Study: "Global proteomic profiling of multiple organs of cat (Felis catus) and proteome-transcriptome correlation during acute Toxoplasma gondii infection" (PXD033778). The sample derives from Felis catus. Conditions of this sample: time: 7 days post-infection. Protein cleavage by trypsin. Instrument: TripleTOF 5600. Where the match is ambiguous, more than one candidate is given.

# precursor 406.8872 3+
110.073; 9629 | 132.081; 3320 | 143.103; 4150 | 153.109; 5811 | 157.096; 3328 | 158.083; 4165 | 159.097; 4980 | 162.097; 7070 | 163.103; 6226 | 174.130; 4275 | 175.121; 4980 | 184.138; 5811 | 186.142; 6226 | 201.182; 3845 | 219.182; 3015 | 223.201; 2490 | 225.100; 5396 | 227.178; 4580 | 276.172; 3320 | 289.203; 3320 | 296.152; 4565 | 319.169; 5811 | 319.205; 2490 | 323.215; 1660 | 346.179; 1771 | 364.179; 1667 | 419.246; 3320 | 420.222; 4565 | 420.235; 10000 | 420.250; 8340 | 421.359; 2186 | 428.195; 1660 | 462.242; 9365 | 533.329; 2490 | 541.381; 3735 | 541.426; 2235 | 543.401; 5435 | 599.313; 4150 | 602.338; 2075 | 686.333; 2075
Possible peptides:
  [iTRAQ8plex]-DLSHWTR (98%)
Modified residues: an iTRAQ 8-plex tag on the N-terminus
Molecular formula: C47[13C]7H83N16[15N]O15
Theoretical neutral mass: 1217.6460 Da
Precursor mass error: -5.1 ppm
Protein match: Syntrophin beta 1 (SNTB1, A0ABI7Y0W7)
Residues: 415-421
Precursor neutral mass: 1217.640 Da
Order not fixed by the main ion series: W5-T6
Ions assigned: 175.121 [y1 +R], 462.242 [y3 +WT], 599.313 [y4 +H], 686.333 [y5 +S], 420.235 [b1 +[iTRAQ8plex]-D], 533.329 [b2 +L], 602.338 [b3-H2O], 110.073 [Imm-H]